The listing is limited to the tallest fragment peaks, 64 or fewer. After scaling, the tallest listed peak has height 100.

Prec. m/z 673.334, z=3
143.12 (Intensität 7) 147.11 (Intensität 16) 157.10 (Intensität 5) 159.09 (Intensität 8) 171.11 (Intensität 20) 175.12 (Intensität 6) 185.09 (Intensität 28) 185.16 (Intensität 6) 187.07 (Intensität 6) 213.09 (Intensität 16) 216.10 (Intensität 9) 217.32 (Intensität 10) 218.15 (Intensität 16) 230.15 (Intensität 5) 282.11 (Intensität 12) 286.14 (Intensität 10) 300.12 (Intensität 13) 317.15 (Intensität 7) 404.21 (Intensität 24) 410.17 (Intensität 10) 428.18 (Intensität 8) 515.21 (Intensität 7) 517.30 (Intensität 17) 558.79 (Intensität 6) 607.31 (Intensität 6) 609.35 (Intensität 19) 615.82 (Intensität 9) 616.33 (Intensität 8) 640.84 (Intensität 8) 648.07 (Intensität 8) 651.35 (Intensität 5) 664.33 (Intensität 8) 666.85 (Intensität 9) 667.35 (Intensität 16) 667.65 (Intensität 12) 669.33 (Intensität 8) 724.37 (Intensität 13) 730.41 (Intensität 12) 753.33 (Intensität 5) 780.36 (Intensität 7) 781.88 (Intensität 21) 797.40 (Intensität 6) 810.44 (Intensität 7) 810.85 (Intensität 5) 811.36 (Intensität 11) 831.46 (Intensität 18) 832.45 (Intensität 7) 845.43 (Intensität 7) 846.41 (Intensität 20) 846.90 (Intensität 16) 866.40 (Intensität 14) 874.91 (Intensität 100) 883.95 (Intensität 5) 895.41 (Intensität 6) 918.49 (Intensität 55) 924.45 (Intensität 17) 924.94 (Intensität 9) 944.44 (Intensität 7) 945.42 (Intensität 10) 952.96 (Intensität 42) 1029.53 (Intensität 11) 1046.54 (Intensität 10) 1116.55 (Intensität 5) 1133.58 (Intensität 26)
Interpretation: LGVGEDDDFRDQGLTRPK
Estimated probability: 0.99
Theoretical neutral mass: 2016.9865 Da | Bonds covered: 8 of 17 | Protein match: U3 small nucleolar RNA-associated protein 25 homolog (Utp25, Q8BTT6) | Position in protein: 353-370 | Taxon: Mus musculus
Annotation: 874.91 = y15++ | 952.96 = y17++ | 781.88 = y13++ | 171.11 = b2 | 609.35 = y10++ | 924.45 = y16++ | 147.11 = y1 | 866.40 = y15-NH3++ | 724.37 = y12++ | 286.14 = VGE internal | 666.85 = y11++ | 944.44 = y17-NH3++ | 143.12 = a2

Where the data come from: The sample is from Mus musculus. The sample: strain: NRAS-mutated mouse melanoma cells; material: cultured melanoma cells; medium: HAM F-12 with 10% fetal bovine serum; extract: anti-ARAF immunoprecipitation, on-bead tryptic digest. The proteins had been digested by trypsin. Which instrument and fragmentation? Q Exactive HF-X and HCD.